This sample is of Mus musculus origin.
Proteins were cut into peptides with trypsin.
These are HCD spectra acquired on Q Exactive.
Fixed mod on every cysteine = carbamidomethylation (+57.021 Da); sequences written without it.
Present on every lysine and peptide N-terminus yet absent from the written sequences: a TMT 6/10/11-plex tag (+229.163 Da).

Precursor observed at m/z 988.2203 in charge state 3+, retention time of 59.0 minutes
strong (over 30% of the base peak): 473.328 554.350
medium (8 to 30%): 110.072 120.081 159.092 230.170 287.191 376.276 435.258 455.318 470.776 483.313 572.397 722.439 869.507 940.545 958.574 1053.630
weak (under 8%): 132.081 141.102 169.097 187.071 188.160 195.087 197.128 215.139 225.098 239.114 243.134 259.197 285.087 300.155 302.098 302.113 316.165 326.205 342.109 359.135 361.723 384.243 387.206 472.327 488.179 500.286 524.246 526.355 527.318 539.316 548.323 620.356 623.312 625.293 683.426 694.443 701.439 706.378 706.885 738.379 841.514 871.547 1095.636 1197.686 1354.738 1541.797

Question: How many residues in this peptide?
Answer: 24 amino acid residues.

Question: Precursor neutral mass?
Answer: From (m/z − 1.00728) × 3 we get 2961.639 Da.

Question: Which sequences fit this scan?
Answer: {"GPVAPAFALWDGELLTHSGLEVPK": "secure"}

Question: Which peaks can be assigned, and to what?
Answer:
imm. H: 110.072
imm. F: 120.081
internal-AP-CO: 141.102
imm. W: 159.092
internal-AP: 169.097
internal-GE: 187.071
internal-PV: 197.128
internal-LT: 215.139
internal-HS: 225.098
whole tag: 230.170
internal-TH: 239.114
internal-EL: 243.134
a1+: 259.197
b1+: 287.191
internal-GEL: 300.155
internal-DGE: 302.098
internal-WD: 302.113
internal-PAF: 316.165
internal-WDG: 359.135
y1+: 376.276
b2+: 384.243
a3+: 455.318
y2+: 473.328
b3+: 483.313
internal-WDGE: 488.179
internal-PAFAL: 500.286
a4+: 526.355
y8-H2O++: 539.316
y8++: 548.323
b4+: 554.350
y3+: 572.397
y4-H2O+: 683.426
a6+: 694.443
y4+: 701.439
b6+: 722.439
a7+: 841.514
b7+: 869.507
y6+: 871.547
b8+: 940.545
y7+: 958.574
b9+: 1053.630
y8+: 1095.636
b11+: 1354.738

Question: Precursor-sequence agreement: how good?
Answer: m/z (calc) = 988.2196; error = +0.7 ppm.